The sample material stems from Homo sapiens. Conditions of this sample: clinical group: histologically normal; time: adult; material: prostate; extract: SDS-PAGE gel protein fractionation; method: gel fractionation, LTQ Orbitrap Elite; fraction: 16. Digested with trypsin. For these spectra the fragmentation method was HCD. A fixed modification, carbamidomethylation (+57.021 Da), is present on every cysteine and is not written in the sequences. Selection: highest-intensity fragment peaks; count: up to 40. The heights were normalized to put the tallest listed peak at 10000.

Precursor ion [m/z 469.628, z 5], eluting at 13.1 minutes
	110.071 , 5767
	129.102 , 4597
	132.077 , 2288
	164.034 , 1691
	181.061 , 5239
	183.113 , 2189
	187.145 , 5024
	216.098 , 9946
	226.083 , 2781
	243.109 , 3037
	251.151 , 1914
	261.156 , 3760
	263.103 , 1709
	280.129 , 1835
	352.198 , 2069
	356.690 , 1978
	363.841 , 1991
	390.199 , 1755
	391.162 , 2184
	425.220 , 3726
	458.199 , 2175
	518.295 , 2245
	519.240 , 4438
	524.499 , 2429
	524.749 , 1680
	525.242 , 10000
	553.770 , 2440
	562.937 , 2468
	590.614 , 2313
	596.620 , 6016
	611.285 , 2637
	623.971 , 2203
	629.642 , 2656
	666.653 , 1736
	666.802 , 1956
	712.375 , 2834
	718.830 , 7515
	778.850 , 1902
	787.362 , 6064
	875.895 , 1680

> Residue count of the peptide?
Residue count: 20.

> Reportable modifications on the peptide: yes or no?
No, there is none to report.

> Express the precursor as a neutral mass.
Using (m/z − 1.00728) × 5, the mass is 2343.104 Da.

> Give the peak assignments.
261.156 is y2 +NK, 390.199 is y3 +E, 518.295 is y4 +K, 712.375 is y6 +GH, 356.690 is y6^2, 425.220 is y7^2 +H, 553.770 is y9^2 +QE, 611.285 is y10^2 +D, 718.830 is y12^2 +SQ, 787.362 is y13^2 +H, 525.242 is y13^3, 562.937 is y14^3 +I, 596.620 is y15^3 +T, 629.642 is y16^3 +V, 216.098 is b2 +SQ, 458.199 is b4 +NQ, 129.102 is y1-H2O, 666.802 is y11-NH3^2, 778.850 is y13-NH3^2, 243.109 is internal QN, 251.151 is internal IH, 352.198 is internal TIH, 110.071 is imm. H

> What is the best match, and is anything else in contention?
SQNQVTIHSQDQEHGHKENK
Conf.: confident, 99%
Close rivals: -

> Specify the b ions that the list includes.
b2 and b4.